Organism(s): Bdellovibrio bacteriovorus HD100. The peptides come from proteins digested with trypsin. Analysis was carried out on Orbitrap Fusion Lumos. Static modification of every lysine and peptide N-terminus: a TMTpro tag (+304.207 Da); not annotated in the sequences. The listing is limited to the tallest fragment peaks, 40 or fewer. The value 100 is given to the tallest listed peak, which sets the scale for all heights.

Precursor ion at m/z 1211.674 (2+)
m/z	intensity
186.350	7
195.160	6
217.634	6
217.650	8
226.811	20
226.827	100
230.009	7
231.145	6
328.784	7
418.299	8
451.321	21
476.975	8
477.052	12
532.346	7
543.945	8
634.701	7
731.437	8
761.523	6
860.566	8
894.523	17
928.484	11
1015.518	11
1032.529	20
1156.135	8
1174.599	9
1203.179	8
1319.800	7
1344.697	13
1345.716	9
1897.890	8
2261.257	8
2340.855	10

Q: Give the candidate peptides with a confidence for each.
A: INQAADDAAGLAISENLK (99%)

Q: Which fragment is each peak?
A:
418.30	b1
451.32	y1
532.35	b2
731.44	b4
894.52	y5
1032.53	b7
1174.60	b9
1319.80	y10
1344.70	b11

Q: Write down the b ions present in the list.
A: b1, b2, b4, b7, b9 and b11.

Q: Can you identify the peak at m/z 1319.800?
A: That's y10 at m/z 1319.800, in other words the last 10 residues (AGLAISENLK), charge 1+.

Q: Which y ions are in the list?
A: y1, y5 and y10.

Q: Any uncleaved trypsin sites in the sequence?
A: No missed sites.